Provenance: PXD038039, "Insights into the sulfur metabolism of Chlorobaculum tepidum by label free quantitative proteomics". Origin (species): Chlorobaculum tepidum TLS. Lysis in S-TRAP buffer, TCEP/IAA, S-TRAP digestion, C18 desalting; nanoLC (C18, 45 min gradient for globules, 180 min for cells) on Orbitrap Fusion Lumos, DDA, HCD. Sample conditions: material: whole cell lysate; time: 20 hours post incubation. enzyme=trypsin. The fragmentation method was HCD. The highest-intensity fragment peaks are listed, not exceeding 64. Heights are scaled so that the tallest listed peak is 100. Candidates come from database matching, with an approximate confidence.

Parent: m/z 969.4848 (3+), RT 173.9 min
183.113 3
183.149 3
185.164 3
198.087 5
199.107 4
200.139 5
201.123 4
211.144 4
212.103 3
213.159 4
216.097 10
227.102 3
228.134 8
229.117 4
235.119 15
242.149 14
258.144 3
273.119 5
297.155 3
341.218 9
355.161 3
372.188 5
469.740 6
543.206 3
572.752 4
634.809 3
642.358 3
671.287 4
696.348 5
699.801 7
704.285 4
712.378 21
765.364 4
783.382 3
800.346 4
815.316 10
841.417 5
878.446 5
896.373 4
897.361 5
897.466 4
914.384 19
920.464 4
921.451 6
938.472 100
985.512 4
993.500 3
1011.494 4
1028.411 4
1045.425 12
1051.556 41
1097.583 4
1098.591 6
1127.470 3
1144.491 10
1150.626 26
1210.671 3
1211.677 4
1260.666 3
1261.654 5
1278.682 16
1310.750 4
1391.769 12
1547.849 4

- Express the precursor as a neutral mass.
  2905.433 Da, found by subtracting 1.00728 from the m/z and multiplying the difference by 3.

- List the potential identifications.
  NPDSESGQVMVNTGVLQVIPEGYGFLR - 99%

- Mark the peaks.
  183.149 is internal IP-CO; 185.164 is internal VL-CO; 198.087 is internal NT-H2O; 199.107 is internal PE-CO; 200.139 is internal QV-CO; 211.144 is internal IP; 212.103 is b2+; 213.159 is internal VL; 216.097 is internal NT; 227.102 is internal PE; 228.134 is internal QV; 242.149 is internal LQ; 258.144 is internal TGV; 273.119 is internal SGQ; 341.218 is internal VLQ; 372.188 is internal SGQV; 469.740 is y8++; 543.206 is b5+; 712.378 is y6+; 815.316 is b8+; 841.417 is y7+; 896.373 is b9-H2O+; 897.361 is b9-NH3+; 914.384 is b9+; 920.464 is y8-H2O+; 921.451 is y8-NH3+; 938.472 is y8+; 1045.425 is b10+; 1051.556 is y9+; 1127.470 is b11-NH3+; 1144.491 is b11+; 1150.626 is y10+; 1260.666 is y11-H2O+; 1261.654 is y11-NH3+; 1278.682 is y11+; 1391.769 is y12+; 1547.849 is y14+

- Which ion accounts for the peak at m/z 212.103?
  m/z 212.103 is assigned as b2+, that is, the first 2 residues (NP), charge 1+.

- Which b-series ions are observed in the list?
  b2, b5, b8, b9, b10 and b11.

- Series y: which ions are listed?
  y6, y7, y8, y9, y10, y11, y12 and y14.

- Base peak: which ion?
  The signal at m/z 938.472 is annotated y8+: the last 8 residues (PEGYGFLR), charge 1+.